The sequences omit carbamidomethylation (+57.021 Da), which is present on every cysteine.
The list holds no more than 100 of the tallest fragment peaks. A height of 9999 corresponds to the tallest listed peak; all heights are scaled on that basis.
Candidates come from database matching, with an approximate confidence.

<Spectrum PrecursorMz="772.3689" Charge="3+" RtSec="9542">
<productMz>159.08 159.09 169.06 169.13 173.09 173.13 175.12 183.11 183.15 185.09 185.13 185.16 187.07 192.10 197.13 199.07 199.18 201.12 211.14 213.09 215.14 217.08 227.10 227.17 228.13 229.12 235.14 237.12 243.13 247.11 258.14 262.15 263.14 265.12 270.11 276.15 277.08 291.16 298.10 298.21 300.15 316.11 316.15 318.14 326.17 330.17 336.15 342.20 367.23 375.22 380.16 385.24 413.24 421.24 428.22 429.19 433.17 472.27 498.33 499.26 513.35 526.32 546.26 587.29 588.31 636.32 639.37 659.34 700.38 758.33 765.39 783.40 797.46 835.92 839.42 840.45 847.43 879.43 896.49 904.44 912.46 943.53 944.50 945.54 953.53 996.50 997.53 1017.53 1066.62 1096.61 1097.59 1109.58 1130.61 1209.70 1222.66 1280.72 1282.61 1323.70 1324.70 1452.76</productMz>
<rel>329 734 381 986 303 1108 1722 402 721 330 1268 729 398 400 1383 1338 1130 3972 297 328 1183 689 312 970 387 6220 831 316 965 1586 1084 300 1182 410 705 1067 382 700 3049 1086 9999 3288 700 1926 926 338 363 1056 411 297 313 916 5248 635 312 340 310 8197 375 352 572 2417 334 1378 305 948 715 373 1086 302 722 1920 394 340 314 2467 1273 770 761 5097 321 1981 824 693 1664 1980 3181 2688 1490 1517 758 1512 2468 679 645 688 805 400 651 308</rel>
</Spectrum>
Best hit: [Acetyl]-GSELESAM[Oxidation]ETLINVFHAHSGK (90%)
Molecular formula: C99H155N27O35S
Mass error: -2.2 ppm
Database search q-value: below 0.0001
Protein match: Protein S100 (S100a1, Q91V77)
Residues: 2-22
Taxon: Mus musculus
Residues the ladder does not order: G1-S2, A7-M8, N13-V14, S19-K21
Fragment annotation:
| m/z | ion |
|---|---|
| 159.08 | a2 |
| 169.06 | b2-H2O |
| 187.07 | b2 |
| 291.16 | y3 |
| 298.10 | b3-H2O |
| 316.11 | b3 |
| 428.22 | y4 |
| 429.19 | b4 |
| 499.26 | y5 |
| 636.32 | y6 |
| 765.39 | y7-H2O |
| 783.40 | y7 |
| 835.92 | y15 2+ |
| 879.43 | y16 2+ |
| 996.50 | y9 |
| 1109.58 | y10 |
| 1222.66 | y11 |
| 1323.70 | y12 |
| 1452.76 | y13 |
Apparently also in the isolation window: DLAILLGM[Oxidation]LDPVEK, 2+, precursor 771.93. Ions: b2 229.12, y2 276.15, b3 300.15, y3 375.22, b4 413.24, y4 472.27, b5 526.32, y6 700.38, y7 847.43, y8 904.44, y9 1017.53, y10 1130.61

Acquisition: The specimen is from Mus musculus. The sample: treatment: proximity labeling with Lamp1 bait. Digestion was done with trypsin. The measurements used Q Exactive as the mass spectrometer and HCD for fragmentation.